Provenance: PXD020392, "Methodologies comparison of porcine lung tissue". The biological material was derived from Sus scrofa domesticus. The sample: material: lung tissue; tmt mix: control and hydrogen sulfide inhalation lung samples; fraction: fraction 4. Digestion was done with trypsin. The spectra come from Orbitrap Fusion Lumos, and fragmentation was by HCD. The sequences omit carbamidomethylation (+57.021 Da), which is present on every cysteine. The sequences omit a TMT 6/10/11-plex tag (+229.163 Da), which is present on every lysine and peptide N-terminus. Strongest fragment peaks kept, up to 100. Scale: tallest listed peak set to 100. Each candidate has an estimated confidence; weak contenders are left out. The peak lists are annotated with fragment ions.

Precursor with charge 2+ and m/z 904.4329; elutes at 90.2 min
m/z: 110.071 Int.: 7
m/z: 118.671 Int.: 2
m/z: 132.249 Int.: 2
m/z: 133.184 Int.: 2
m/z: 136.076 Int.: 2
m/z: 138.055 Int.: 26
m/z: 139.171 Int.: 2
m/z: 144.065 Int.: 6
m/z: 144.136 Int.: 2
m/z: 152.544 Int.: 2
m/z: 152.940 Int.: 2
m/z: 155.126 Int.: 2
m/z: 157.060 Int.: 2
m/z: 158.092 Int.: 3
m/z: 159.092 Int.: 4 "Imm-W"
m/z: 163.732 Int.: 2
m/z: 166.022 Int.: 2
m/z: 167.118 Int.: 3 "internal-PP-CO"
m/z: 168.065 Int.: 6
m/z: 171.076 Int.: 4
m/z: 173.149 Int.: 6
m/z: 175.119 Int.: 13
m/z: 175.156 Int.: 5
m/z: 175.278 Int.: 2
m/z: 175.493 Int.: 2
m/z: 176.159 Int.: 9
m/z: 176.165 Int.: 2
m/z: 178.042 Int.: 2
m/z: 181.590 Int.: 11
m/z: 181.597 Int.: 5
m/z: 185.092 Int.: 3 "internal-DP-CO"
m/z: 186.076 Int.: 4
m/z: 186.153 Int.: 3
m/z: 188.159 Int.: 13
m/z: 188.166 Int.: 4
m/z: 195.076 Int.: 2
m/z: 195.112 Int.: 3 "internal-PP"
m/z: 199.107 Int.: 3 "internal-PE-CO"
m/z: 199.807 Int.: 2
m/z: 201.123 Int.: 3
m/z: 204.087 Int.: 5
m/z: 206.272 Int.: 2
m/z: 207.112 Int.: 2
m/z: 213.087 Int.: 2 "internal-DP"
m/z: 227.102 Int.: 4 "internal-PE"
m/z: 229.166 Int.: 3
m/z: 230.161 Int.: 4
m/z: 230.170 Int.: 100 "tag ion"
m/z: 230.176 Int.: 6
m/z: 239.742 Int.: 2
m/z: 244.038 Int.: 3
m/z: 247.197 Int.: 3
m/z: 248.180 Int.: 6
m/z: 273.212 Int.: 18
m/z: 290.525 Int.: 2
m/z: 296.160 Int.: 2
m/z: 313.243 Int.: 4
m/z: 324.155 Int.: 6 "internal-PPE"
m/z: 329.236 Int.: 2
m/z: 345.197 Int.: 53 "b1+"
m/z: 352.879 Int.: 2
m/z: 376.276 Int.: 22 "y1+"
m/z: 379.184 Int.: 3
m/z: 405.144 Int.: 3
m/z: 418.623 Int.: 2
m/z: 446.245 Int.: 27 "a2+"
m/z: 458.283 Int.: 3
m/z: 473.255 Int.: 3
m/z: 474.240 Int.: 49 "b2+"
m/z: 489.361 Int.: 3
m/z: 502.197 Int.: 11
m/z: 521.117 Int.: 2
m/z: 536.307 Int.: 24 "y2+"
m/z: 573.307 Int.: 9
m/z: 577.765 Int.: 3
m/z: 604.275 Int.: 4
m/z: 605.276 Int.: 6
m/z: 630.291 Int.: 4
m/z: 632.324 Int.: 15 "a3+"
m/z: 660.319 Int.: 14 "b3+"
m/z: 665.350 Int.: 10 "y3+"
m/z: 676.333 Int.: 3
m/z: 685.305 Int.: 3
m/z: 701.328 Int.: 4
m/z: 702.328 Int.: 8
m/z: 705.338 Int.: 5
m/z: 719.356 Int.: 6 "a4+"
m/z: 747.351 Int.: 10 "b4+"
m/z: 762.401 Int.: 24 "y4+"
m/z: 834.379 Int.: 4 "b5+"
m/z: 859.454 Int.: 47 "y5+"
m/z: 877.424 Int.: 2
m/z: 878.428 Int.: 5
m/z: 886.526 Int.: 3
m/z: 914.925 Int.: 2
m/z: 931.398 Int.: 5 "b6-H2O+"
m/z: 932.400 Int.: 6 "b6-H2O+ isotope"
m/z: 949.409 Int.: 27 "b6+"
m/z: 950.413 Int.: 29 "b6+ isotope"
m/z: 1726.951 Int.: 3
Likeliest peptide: DEWSSDPPECK [0.99]
PTMs: only the fixed ones | Precursor error: +0.7 ppm | Backbone bonds with an ion: 10 of 10 | Precursor neutral mass: 1806.851 Da